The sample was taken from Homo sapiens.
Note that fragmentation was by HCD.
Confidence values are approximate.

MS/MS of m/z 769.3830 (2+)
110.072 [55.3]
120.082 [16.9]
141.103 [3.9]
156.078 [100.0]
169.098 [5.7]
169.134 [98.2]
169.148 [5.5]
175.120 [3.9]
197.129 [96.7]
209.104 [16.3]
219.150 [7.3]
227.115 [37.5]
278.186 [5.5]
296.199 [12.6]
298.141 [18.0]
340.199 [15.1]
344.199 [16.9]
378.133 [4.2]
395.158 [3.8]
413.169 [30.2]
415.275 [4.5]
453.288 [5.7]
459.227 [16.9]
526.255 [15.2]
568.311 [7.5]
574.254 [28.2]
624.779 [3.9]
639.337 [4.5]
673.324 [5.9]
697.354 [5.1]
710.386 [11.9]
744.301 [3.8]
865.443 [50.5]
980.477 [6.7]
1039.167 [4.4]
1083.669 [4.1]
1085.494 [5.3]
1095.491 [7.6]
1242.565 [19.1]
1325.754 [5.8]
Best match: VPVFDDPAEDLLAH
Estimated confidence: confident, 99%
Modified residues: none
Precursor mass error: +3.5 ppm
Intensity explained: 92%
Protein: Dual specificity phosphatase 28 (DUSP28, Q4G0W2)
Position in protein: 68-81
Protein's organism: Homo sapiens
Precursor neutral mass: 1536.751 Da
Fragment ions:
110.072 [55.3] immonium H
120.082 [16.9] immonium F
141.103 [3.9] int(PA-28)
156.078 [100.0] y1
169.098 [5.7] int(PA)
169.134 [98.2] a2
169.148 [5.5] ?
175.120 [3.9] ?
197.129 [96.7] b2
209.104 [16.3] y2-18
219.150 [7.3] ?
227.115 [37.5] y2
278.186 [5.5] b3-18
296.199 [12.6] b3
298.141 [18.0] int(PAE)
340.199 [15.1] y3
344.199 [16.9] int(PVF)
378.133 [4.2] int(FDD)
395.158 [3.8] ?
413.169 [30.2] int(DPAE)
415.275 [4.5] ?
453.288 [5.7] y4
459.227 [16.9] int(PVFD)
526.255 [15.2] int(PAEDL)
568.311 [7.5] y5
574.254 [28.2] int(PVFDD)
624.779 [3.9] ?
639.337 [4.5] int(PAEDLL)
673.324 [5.9] b6
697.354 [5.1] y6
710.386 [11.9] ?
744.301 [3.8] ?
865.443 [50.5] y8
980.477 [6.7] y9
1039.167 [4.4] ?
1083.669 [4.1] ?
1085.494 [5.3] b10
1095.491 [7.6] y10
1242.565 [19.1] y11
1325.754 [5.8] ?